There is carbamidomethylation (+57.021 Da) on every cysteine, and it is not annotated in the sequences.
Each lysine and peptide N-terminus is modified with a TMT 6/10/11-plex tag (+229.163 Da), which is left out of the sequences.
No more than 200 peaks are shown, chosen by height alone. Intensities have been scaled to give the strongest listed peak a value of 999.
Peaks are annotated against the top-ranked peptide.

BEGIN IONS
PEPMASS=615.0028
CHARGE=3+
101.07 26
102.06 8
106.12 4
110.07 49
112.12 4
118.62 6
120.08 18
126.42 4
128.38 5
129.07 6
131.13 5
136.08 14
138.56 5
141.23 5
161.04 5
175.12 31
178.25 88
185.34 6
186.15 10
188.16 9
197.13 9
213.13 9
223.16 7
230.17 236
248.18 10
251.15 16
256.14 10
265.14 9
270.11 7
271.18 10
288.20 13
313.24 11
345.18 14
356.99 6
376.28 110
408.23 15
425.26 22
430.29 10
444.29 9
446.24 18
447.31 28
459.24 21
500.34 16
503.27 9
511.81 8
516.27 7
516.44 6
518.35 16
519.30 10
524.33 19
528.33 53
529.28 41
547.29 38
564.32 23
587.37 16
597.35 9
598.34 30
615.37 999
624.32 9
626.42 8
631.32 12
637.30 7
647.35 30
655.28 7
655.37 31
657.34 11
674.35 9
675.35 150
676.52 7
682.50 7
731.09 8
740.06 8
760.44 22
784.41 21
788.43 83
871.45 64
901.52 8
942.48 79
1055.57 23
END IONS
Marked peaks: 101.07 Imm-Q; 102.06 Imm-E; 110.07 Imm-H; 131.13 reporter; 175.12 y1; 213.13 y3^2; 223.16 internal HL-28; 230.17 whole tag; 251.15 internal HL; 271.18 y2-17; 288.20 y2; 408.23 y3-17; 425.26 y3; 446.24 b2; 519.30 a3; 524.33 y4; 529.28 b3-18; 547.29 b3; 647.35 a4; 655.37 y5; 657.34 b4-18; 675.35 b4; 760.44 a5; 784.41 y6; 788.43 b5; 871.45 y7; 901.52 b6; 942.48 y8; 1055.57 y9
Likeliest peptide: DTTQLLASEMVHLR, 0.99
Formula: C76[13C]4H136N21[15N]O25S
Mass error: -0.4 ppm
Intensity explained: 39%
Observed mass: 1841.987 Da
Residues the ladder does not order: D1-T2

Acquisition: Source species: Homo sapiens. The study measures time-resolved protein secretion of the hepatocyte cell lines HepG2 and HepaRG after acute-phase stimulation with IL1b or IL6, using short serum-free collection windows over several days. It also tests ADAM and matrix metalloprotease inhibitors, such as TAPI-0, for their effect on cell surface shedding. Samples were multiplexed with TMT labels. Enzymatic digestion was performed using trypsin. Instrument used: Q Exactive.